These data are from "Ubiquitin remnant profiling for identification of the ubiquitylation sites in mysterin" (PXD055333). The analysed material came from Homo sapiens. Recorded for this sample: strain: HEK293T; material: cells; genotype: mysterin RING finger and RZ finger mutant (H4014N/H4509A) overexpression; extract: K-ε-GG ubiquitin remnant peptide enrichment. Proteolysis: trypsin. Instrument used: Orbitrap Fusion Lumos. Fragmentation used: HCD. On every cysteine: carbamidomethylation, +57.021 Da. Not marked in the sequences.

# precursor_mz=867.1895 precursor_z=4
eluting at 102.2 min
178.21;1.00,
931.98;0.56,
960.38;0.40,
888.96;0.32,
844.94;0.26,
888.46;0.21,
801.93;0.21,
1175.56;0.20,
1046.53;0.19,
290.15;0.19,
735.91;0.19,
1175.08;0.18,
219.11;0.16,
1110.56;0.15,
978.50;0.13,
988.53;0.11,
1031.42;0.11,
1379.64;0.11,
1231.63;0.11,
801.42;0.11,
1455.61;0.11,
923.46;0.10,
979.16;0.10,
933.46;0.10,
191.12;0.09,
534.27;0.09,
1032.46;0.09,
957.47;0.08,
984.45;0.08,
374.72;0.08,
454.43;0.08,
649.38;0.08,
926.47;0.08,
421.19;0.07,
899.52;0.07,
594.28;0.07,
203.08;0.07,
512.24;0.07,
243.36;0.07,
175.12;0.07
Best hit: AFAMIIDK(gg)LEEDISSSMTNSTAASRPPVTLR
Reliability: high, 90%
Elemental formula: C147H245N41O51S2
Mass error: +0.3 ppm
Intensity explained: 47%
Cleavages seen: 14 of 30
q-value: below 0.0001
Protein: Poly(rC)-binding protein 2 (PCBP2, Q15366)
Observed mass: 3464.729 Da
Interpreted peaks: [(175.12, "y1"), (191.12, "a2"), (203.08, "internal AM"), (219.11, "b2"), (290.15, "b3"), (421.19, "b4"), (534.27, "b5"), (735.91, "y14^2"), (801.42, "y15^2"), (844.94, "y16^2"), (888.46, "y17^2"), (888.96, "y17^2 isotope"), (923.46, "y18-NH3^2"), (931.98, "y18^2"), (988.53, "y19^2"), (1110.56, "y21^2"), (1175.08, "y22^2"), (1231.63, "y23^2")]